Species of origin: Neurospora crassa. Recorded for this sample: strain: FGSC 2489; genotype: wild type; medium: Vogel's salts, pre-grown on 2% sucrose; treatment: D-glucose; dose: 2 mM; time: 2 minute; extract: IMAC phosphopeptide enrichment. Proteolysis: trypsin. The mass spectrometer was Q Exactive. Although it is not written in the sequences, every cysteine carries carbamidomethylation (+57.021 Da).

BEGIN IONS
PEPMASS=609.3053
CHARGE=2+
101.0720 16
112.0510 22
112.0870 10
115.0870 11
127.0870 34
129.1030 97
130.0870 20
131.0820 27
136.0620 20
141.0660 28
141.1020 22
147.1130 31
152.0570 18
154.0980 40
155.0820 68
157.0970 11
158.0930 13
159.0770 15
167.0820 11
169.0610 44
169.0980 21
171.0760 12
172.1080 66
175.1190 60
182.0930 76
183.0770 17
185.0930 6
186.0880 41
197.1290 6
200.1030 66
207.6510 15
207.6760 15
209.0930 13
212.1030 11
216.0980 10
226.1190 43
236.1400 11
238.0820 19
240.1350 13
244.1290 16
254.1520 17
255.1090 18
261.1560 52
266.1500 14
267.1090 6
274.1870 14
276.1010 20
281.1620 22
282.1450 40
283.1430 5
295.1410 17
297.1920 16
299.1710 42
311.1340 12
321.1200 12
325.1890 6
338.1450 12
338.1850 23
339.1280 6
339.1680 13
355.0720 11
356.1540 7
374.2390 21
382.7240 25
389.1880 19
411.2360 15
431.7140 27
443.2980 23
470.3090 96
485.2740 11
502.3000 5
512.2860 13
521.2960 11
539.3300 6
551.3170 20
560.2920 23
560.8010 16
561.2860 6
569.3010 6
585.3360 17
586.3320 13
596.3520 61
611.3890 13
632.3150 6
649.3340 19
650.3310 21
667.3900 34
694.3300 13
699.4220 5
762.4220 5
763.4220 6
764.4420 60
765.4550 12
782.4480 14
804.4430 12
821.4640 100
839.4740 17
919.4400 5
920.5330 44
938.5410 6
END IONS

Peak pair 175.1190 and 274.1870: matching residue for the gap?
For a gap of 99.0680, the match is valine (V), with residue mass 99.0684.

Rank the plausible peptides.
QAVGPAGS[Phospho]PVVR 0.99

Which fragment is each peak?
101.07 -> a1, 112.09 -> R-NH3 immonium, 127.09 -> internal-GP-CO, 129.10 -> internal-VG-CO, 141.10 -> internal-PA-CO, 155.08 -> internal-GP, 157.10 -> internal-VG, 158.09 -> y1-NH3, 169.10 -> internal-PA, 172.11 -> a2, 175.12 -> y1, 182.09 -> b2-H2O, 183.08 -> b2-NH3, 197.13 -> internal-PV, 200.10 -> b2, 226.12 -> internal-GPA, 254.15 -> internal-VGP, 274.19 -> y2, 281.16 -> b3-H2O, 282.15 -> b3-NH3, 299.17 -> b3, 325.19 -> internal-AVGP, 338.19 -> b4-H2O, 339.17 -> b4-NH3, 382.72 -> y8-H3PO4^2, 411.24 -> y9-H3PO4^2, 431.71 -> y8^2, 470.31 -> y4, 539.33 -> y5-H3PO4, 596.35 -> y6-H3PO4, 650.33 -> b8-H3PO4, 667.39 -> y7-H3PO4, 694.33 -> y6, 764.44 -> y8-H3PO4, 821.46 -> y9-H3PO4, 919.44 -> y9, 920.53 -> y10-H3PO4

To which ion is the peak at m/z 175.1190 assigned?
m/z 175.1190, ion y1, the last residue (R), charge 1+.

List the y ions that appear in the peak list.
y1, y2, y4, y6, y8 and y9.

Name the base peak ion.
The ion y9-H3PO4 accounts for m/z 821.4640: the last 9 residues (GPAGSPVVR), charge 1+ after loss of phosphoric acid.